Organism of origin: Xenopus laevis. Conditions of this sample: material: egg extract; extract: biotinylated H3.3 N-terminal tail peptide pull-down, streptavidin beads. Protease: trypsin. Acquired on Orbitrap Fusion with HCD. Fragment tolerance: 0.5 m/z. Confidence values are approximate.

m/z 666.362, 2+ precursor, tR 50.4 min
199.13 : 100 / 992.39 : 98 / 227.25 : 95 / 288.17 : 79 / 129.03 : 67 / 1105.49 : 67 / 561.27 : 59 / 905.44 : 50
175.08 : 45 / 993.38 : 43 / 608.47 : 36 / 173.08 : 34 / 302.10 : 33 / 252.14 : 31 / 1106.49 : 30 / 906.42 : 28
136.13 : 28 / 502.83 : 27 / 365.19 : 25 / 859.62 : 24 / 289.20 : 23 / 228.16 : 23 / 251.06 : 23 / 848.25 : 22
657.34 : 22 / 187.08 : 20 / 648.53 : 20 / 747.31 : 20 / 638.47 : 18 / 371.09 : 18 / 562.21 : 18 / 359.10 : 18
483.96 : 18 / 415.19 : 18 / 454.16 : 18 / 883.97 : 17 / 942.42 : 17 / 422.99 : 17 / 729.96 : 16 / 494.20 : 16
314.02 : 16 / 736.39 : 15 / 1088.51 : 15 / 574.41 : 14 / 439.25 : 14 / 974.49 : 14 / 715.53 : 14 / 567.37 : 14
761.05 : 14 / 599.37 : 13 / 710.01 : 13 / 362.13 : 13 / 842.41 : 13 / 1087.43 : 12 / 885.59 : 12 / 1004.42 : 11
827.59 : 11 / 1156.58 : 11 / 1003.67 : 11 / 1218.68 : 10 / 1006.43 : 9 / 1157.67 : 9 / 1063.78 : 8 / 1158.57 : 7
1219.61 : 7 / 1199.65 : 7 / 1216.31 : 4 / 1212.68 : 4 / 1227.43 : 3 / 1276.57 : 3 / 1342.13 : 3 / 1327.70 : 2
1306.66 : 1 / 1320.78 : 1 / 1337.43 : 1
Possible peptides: {"LLLSGTADGTDLR": "near certain"}
Mods: none; Elemental formula: C56H98N16O21; Matched intensity: 48%; Cleavages seen: 9 of 12; Precursor neutral mass: 1330.709 Da; Residues the ladder does not order: A7-D8, G9-D11
Peaks accounted for: 175.08 is y1, 199.13 is a2, 227.25 is b2, 288.17 is y2, 561.27 is y5, 562.21 is y5 isotope, 567.37 is b6-H2O, 657.34 is parent-H2O²⁺, 747.31 is y7, 848.25 is y8, 905.44 is y9, 906.42 is y9 isotope, 992.39 is y10, 993.38 is y10 isotope, 1088.51 is y11-NH3, 1105.49 is y11, 1106.49 is y11 isotope, 1218.68 is y12, 1219.61 is y12 isotope